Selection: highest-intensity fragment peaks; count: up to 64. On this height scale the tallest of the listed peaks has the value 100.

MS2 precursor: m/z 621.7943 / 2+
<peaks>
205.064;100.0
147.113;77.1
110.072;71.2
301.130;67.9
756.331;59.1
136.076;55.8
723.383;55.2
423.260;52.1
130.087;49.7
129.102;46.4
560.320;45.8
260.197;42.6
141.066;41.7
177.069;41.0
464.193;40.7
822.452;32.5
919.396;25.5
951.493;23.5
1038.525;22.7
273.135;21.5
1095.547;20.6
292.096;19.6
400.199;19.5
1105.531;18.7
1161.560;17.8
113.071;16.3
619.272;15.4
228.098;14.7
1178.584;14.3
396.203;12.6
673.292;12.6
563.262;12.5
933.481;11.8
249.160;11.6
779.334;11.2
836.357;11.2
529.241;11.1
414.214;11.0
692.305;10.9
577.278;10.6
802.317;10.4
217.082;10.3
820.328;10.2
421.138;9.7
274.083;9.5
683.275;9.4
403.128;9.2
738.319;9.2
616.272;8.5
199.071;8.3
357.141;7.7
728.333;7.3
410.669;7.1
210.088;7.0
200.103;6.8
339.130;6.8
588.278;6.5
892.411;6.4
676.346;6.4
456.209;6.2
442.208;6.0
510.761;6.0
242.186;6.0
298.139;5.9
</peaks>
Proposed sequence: M(+15.99)GSEVYHYLK - very strong
Monoisotopic mass: 1241.5751 Da
Precursor mass error: -0.8 ppm
Intensity explained: 85%
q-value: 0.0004
Peak assignments:
147.11: y1
260.20: y2
423.26: y3
560.32: y4
723.38: y5
822.45: y6
951.49: y7
1038.53: y8
1095.55: y9
205.06: b2
292.10: b3
421.14: b4
683.28: b6
820.33: b7
410.67: b7^2
129.10: y1-H2O
130.09: y1-NH3
242.19: y2-H2O
933.48: y7-H2O
510.76: y8-H2O^2
141.07: b2-CH4SO
228.10: b3-CH4SO
274.08: b3-H2O
357.14: b4-CH4SO
403.13: b4-H2O
456.21: b5-CH4SO
619.27: b6-CH4SO
756.33: b7-CH4SO
802.32: b7-H2O
919.40: b8-CH4SO
177.07: a2
199.07: internal SE-H2O
217.08: internal SE
273.14: internal YH-CO
301.13: internal YH
400.20: internal VYH
414.21: internal HYL
464.19: internal YHY
529.24: internal EVYH
563.26: internal VYHY
577.28: internal YHYL
110.07: imm. H
136.08: imm. Y

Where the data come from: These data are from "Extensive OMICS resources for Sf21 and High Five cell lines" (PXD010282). Organisms in this study: Spodoptera frugiperda and Trichoplusia ni. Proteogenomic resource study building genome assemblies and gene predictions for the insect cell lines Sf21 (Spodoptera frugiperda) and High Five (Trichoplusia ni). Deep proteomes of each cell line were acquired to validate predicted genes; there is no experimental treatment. The sample: strain: Sf21; material: cells; extract: tryptic peptides, high pH reversed-phase prefractionated; method: MaxQuant Andromeda peak list, HCD FTMS. enzyme=trypsin. Note that fragments of known charge are reported as if singly charged.